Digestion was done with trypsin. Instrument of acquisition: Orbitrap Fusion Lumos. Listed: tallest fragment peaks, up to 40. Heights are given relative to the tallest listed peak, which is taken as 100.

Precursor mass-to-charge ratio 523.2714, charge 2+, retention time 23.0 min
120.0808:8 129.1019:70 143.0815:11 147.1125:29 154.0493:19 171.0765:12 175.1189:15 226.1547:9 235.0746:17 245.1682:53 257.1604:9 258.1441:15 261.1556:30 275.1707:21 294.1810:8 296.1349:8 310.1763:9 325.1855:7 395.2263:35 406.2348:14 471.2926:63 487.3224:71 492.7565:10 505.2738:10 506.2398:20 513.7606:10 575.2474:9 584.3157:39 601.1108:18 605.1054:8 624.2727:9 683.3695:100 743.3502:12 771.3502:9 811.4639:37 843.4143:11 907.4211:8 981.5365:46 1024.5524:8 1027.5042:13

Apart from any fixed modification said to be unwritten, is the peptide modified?
The answer is yes: oxidation on M2.

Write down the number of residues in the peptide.
It has 10 residues.

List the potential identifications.
SM(ox)KPDPVGAK
Match confidence: 99%
Runners-up: none close

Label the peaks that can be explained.
y1-18 at 129.1019, y1 at 147.1125, b2-64 at 171.0765, b2 at 235.0746, y3-18 at 257.1604, y3-17 at 258.1441, y3 at 275.1707, internal PVGA at 325.1855, y8^2 at 406.2348, y5 at 471.2926, b5 at 575.2474, y7 at 683.3695, y8 at 811.4639

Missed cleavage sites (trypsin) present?
None present.

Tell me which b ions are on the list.
b2 and b5.

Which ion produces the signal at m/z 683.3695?
The peak at m/z 683.3695 belongs to y7, i.e. the last 7 residues (PDPVGAK), charge 1+.